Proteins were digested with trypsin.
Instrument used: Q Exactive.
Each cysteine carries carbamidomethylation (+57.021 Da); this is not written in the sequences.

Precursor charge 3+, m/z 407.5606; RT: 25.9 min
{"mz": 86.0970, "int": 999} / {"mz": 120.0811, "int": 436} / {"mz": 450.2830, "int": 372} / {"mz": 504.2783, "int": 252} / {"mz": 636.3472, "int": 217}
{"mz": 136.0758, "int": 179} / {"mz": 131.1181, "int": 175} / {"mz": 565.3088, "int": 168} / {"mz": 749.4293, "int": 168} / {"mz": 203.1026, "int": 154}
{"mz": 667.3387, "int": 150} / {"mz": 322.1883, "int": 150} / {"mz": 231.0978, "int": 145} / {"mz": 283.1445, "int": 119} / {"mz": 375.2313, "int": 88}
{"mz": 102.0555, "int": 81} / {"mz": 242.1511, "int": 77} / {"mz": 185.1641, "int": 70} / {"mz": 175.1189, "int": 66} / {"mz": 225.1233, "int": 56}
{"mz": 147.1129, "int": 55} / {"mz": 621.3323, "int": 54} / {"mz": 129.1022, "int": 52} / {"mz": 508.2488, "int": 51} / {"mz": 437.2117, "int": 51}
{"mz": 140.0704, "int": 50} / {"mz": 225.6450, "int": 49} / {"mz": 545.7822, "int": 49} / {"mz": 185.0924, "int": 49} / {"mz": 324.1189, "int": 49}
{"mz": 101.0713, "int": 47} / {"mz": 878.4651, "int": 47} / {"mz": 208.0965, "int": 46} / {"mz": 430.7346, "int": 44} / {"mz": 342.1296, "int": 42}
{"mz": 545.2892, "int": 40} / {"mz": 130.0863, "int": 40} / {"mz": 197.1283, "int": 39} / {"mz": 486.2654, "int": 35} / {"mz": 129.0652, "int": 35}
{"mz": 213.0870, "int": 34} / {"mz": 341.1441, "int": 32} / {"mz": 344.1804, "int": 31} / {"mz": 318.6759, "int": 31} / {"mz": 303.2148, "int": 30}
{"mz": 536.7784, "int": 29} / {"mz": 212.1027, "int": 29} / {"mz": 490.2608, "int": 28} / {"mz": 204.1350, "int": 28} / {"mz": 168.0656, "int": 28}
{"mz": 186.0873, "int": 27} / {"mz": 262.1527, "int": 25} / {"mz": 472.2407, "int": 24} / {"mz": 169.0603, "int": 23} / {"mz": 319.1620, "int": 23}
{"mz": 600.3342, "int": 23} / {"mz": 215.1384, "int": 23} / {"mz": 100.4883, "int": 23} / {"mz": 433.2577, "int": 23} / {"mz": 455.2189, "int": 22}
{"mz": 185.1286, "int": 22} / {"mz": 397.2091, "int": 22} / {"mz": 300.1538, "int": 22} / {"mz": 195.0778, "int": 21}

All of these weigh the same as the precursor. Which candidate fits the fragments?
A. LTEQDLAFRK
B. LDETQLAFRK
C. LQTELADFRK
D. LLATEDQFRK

Option C: LQTELADFRK. b and y ions that find a matching peak: 8 for A, 4 for B, 12 for C and 4 for D.

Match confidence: near certain, 99%
Peaks accounted for: 147.1129 [y1] | 303.2148 [y2] | 450.2830 [y3] | 225.6450 [y3^2] | 565.3088 [y4] | 636.3472 [y5] | 318.6759 [y5^2] | 749.4293 [y6] | 878.4651 [y7] | 490.2608 [y8^2] | 242.1511 [b2] | 472.2407 [b4] | 129.1022 [y1-H2O] | 130.0863 [y1-NH3] | 433.2577 [y3-NH3] | 430.7346 [y7-H2O^2] | 545.2892 [y9-H2O^2] | 545.7822 [y9-NH3^2] | 225.1233 [b2-NH3] | 455.2189 [b4-NH3] | 185.1286 [internal LA] | 203.1026 [internal TE-CO] | 213.0870 [internal TE-H2O] | 231.0978 [internal TE] | 300.1538 [internal LAD] | 344.1804 [internal TEL] | 86.0970 [immonium L/I] | 101.0713 [immonium Q] | 102.0555 [immonium E] | 120.0811 [immonium F]